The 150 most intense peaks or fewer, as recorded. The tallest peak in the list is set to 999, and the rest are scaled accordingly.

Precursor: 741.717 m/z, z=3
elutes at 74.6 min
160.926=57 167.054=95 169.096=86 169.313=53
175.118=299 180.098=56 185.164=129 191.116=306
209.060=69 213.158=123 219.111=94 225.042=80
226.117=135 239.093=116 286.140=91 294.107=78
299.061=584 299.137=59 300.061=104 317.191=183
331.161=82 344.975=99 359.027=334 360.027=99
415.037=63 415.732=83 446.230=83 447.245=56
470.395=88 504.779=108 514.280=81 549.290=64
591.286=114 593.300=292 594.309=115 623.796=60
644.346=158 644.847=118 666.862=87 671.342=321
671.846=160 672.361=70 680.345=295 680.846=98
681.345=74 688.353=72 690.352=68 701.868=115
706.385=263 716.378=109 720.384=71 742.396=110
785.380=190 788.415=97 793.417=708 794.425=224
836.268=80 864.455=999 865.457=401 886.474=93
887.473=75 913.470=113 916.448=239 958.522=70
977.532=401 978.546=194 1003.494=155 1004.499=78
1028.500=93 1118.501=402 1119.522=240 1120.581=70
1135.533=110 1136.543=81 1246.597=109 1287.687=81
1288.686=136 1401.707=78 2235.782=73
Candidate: AFDTRPVESDKLASLFEAAR, near certain
Elemental formula: C98H155N27O32 | Share of listed intensity explained: 52% | Bond coverage: 12 of 19 | Protein: Nitroreductase (NITMOv2_0027, A0A0K2G684) | Location: 23-42 | Protein's organism: Nitrospira moscoviensis | Neutral mass: 2222.129 Da | Order not fixed by the main ion series: A1-F2, D3-R5, P6-E8, S9-D10
Assignments: [(864.455, "y8"), (793.417, "y7"), (1118.501, "b10"), (977.532, "y9"), (865.457, "y8 M+1"), (671.342, "b12-18^2+"), (191.116, "a2"), (175.118, "y1"), (680.345, "b12^2+"), (593.300, "y5"), (706.385, "y6"), (916.448, "b8"), (794.425, "y7 M+1"), (317.191, "y3"), (671.846, "b12-18^2+ M+1"), (594.309, "y5 M+1"), (591.286, "b5"), (1246.597, "b11"), (680.846, "b12^2+ M+1"), (219.111, "b2"), (886.474, "y16-17^2+"), (446.230, "y4"), (331.161, "int. SDK"), (681.345, "b12^2+ M+2"), (623.796, "b11^2+")]

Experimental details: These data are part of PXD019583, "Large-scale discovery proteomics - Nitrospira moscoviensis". Sample: Nitrospira moscoviensis. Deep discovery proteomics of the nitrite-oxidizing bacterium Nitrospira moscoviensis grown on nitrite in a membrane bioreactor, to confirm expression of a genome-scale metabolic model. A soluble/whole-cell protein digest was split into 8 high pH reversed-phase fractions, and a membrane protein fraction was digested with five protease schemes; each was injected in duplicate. Sample conditions: run type: fraction series; strain: M-1; genome: NZ_CP011801.1; material: cells; medium: NOB mineral salts medium with nitrite; setting: membrane bioreactor, steady state; extract: soluble protein fraction, high pH reversed-phase fractionated; fraction: high pH fraction 7. Peptides were generated by digestion with trypsin. The mass spectrometer was Q Exactive.